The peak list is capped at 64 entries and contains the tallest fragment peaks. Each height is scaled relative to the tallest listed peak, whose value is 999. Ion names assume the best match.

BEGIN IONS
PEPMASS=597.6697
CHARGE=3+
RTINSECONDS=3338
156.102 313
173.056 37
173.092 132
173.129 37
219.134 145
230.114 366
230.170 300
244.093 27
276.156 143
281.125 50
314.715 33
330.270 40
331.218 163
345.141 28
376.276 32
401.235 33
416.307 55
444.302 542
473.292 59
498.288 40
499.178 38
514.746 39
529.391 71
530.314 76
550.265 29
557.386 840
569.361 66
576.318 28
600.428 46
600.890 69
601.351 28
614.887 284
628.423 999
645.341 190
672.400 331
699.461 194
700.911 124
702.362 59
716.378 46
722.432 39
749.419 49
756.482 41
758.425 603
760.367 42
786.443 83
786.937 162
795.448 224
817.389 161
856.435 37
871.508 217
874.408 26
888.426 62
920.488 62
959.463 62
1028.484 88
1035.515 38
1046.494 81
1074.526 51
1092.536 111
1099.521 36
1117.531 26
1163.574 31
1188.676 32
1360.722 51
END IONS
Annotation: 376.28 = y1, 920.49 = y6, 1035.52 = y7, 1092.54 = y8, 1163.57 = y9, 331.22 = b1, 444.30 = b2, 557.39 = b3, 628.42 = b4, 699.46 = b5, 756.48 = b6, 871.51 = b7, 530.31 = y3-H2O, 702.36 = y5-H2O, 1074.53 = y8-H2O, 416.31 = a2, 529.39 = a3, 600.43 = a4, 173.06 = internal GD, 244.09 = internal AGD, 230.17 = cleaved tag
Proposed sequence: [+229.1629]-TLLAAGDK[+72.0211]DGDGK[+229.1629]
Confidence in the match: 75%
Other candidates: anything else 25%
Neutral mass: 1789.987 Da

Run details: Organism of origin: Mus musculus. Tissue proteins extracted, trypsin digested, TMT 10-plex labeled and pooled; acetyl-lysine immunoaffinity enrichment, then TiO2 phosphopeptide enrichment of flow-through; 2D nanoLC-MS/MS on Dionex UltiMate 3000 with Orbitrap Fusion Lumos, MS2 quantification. Sample conditions: strain: C57BL/6J; material: quadriceps muscle; extract: TiO2 phosphopeptide enrichment (acetyl-lysine flow-through); sex: male; mixed groups: young, aged, aged + Corylin, pooled reference. The peptides come from proteins digested with trypsin. Instrument = Orbitrap Fusion Lumos.